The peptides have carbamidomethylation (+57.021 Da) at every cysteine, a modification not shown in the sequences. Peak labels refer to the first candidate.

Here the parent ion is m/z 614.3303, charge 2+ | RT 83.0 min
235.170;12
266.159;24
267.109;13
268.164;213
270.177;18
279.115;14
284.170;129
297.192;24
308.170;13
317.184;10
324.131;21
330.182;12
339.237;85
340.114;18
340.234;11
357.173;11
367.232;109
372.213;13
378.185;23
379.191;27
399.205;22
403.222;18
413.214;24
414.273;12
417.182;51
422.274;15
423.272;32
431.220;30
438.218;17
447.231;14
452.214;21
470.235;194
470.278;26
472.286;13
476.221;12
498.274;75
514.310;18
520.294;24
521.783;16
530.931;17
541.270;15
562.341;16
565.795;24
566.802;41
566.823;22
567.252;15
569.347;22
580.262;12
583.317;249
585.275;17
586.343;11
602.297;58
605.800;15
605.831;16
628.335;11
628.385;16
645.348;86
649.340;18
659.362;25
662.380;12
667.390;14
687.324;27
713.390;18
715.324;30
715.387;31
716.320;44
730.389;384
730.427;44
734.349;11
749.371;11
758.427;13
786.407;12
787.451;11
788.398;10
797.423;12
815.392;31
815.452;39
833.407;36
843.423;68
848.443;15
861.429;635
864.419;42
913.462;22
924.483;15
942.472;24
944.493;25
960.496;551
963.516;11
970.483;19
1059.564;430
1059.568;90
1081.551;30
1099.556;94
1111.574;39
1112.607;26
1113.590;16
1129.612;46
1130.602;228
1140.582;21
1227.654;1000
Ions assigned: y2 +HK = 284.170; y3 +E = 413.214; y4 +G = 470.235; y5 +L = 583.317; y6 +F = 730.389; y7 +M = 861.429; y7²⁺ = 431.220; y8 +V = 960.496; y9 +V = 1059.564; y10 +A = 1130.602; y10²⁺ = 565.795; b3 +PAV = 268.164; b4 +V = 367.232; b5 +M = 498.274; b6 +F = 645.348; b7 +L = 758.427; b8 +G = 815.452; b9 +E = 944.493; b10 +H = 1081.551; b10²⁺ = 541.270; y2-H2O = 266.159; y7-H2O = 843.423; y8-H2O = 942.472; y9-NH3²⁺ = 521.783; y10-H2O = 1112.607; y10-NH3 = 1113.590; b8-H2O = 797.423; a4 = 339.237; a5 = 470.278; a7 = 730.427; a8 = 787.451; prec = 1227.654; internal EH = 267.109; internal MF = 279.115; internal GEH = 324.131; internal VVM = 330.182; internal VMF = 378.185
Candidate sequences: {"PAVVMFLGEHK": 0.99}
Modifications: none
Bond coverage: 10 of 10
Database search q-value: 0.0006
Neutral mass: 1226.646 Da
Cleavage: one end was not made by the enzyme
Residues the ladder does not order: none

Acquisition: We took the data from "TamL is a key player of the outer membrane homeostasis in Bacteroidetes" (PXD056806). The sample material stems from Flavobacterium johnsoniae. Sample conditions: medium: CYE medium. Protease for the digest: trypsin. Spectra from timsTOF Pro.